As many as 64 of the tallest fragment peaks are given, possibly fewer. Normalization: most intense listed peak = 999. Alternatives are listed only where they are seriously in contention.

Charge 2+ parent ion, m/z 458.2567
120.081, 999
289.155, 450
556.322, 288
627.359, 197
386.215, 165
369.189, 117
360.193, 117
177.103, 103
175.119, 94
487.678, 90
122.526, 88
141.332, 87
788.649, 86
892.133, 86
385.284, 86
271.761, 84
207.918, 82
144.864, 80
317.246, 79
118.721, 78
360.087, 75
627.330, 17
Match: (fo)-LFAVAPNR
Match probability: 85%
Not ruled out: none of these (prob. 15%)
PTMs: formylation on the N-terminus | Chemical formula: C42H66N12O11 | Calculated mass: 914.4974 Da | Backbone bonds with an ion: 4 of 7 | Protein's organism: Mus musculus | Measured neutral mass: 914.499 Da | Residues whose order the peaks leave open: L1-F2, V4-A5, P6-N7
Fragment matches:
120.08 F immonium
175.12 y1
289.16 b2
360.19 b3
369.19 y3-NH3
386.22 y3
556.32 y5

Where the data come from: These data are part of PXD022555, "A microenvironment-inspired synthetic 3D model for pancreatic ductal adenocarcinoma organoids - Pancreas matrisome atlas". Derived from Mus musculus. Recorded for this sample: strain: C57BL/6; material: pancreas; health: normal; extract: extracellular matrix proteins. Protease for the digest: trypsin. Data were collected on Q Exactive HF-X.